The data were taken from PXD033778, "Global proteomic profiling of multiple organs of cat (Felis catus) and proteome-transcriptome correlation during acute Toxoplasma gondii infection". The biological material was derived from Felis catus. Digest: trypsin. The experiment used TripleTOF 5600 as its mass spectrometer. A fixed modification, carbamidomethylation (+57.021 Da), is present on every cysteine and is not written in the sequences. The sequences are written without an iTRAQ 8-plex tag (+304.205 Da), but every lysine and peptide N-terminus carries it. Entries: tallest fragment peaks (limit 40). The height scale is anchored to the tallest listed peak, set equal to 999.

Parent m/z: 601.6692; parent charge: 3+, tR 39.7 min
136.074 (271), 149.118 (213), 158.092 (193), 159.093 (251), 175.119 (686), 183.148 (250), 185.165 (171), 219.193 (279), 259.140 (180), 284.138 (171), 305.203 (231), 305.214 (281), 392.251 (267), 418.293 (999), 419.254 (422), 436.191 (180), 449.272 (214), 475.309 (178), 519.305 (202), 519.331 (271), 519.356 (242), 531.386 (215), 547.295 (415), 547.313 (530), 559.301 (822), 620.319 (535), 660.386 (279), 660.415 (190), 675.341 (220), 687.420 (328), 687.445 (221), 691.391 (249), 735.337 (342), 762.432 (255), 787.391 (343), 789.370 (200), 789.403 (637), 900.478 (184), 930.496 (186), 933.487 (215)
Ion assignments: 175.119: y1; 620.319: y5; 547.313: b2; 419.254: b1; 735.337: y6; 305.214: whole tag; 660.386: b3; 933.487: y8; 158.092: y1-NH3; 436.191: y3; 259.140: y2-NH3
Putative peptide: NQLPLVVDAICTR (firm)
Chemical formula: C71[13C]7H135N22[15N]O23S | Protein match: Ankyrin repeat and FYVE domain containing 1 (ANKFY1, A0ABI7XGR6) | Residues: 678-690 | Protein's organism: Felis catus | Stretches of unproven order: P4-L5, A9-I10, C11-T12